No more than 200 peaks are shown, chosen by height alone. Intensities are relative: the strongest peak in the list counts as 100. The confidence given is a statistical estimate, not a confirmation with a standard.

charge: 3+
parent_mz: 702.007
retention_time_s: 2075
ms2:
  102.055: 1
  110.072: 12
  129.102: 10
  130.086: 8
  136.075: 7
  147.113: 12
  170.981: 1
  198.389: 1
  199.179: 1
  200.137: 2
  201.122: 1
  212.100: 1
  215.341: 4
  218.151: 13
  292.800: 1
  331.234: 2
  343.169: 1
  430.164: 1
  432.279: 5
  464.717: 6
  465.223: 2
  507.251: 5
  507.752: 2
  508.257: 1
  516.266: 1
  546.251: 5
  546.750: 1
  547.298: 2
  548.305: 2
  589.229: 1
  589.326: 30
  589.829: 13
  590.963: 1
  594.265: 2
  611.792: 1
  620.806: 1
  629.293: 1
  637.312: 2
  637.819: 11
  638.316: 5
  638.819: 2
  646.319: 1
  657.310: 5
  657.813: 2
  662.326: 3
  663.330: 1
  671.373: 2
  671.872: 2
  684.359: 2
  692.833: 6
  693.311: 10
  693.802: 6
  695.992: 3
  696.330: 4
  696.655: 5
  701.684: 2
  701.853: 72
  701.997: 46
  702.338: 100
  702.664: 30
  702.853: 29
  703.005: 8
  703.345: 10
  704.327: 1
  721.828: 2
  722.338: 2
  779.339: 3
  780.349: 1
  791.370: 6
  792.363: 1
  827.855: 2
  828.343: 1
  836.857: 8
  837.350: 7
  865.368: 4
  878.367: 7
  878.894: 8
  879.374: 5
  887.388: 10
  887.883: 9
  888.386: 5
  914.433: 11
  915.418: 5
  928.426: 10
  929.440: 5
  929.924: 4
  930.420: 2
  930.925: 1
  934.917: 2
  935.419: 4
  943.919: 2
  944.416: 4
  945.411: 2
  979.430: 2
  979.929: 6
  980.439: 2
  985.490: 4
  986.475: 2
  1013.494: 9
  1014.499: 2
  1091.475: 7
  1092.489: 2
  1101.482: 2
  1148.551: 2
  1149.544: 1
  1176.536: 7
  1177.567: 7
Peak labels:
147.113 → y(1)
218.151 → y(2)
331.234 → y(3)
432.279 → y(4)
547.298 → y(5)
662.326 → y(6)
791.370 → y(7)
928.426 → y(8)
464.717 → y(8)^2
1091.475 → y(9)
546.251 → y(9)^2
646.319 → b(6)
914.433 → b(9)
1013.494 → b(10)
507.251 → b(10)^2
1176.536 → b(11)
657.310 → b(12)^2
721.828 → b(13)^2
779.339 → b(14)^2
836.857 → b(15)^2
887.388 → b(16)^2
943.919 → b(17)^2
979.430 → b(18)^2
129.102 → y(1)-H2O
130.086 → y(1)-NH3
200.137 → y(2)-H2O
201.122 → y(2)-NH3
629.293 → b(6)-NH3
343.169 → b(7)-H2O^2
827.855 → b(15)-H2O^2
828.343 → b(15)-NH3^2
878.367 → b(16)-H2O^2
934.917 → b(17)-H2O^2
935.419 → b(17)-NH3^2
695.992 → parent-H2O^3
696.330 → parent-NH3^3
701.997 → parent^3
212.100 → internal-PN
102.055 → imm(E)
110.072 → imm(H)
136.075 → imm(Y)
465.223 → y(8)^2 iso1
507.752 → b(10)^2 iso1
508.257 → b(10)^2 iso2
546.750 → y(9)^2 iso1
548.305 → y(5) iso1
657.813 → b(12)^2 iso1
663.330 → y(6) iso1
702.338 → parent^3 iso1
887.883 → b(16)^2 iso1
888.386 → b(16)^2 iso2
944.416 → b(17)^2 iso1
1014.499 → b(10) iso1
Top candidate: RETTGTGPNVYHEN[Deamidated]DTIAK
Probability: 0.99
Modifications: deamidation on N14; Molecular formula: C88H138N26O34; Protein: Vacuolar protein sorting-associated protein 26B (Vps26b, Q8C0E2); Location: 212-230; Taxon: Mus musculus; Stretches of unproven order: R1-T6, G7-N9

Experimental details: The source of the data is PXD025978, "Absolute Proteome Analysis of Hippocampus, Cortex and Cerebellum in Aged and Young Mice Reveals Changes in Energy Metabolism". Taxonomy: Mus musculus. Conditions of this sample: strain: C57BL/10J; extract: SDS lysate, MED FASP LysC and trypsin digest. Proteins were cut into peptides with trypsin. Fragmentation by HCD; spectra measured on Q Exactive HF.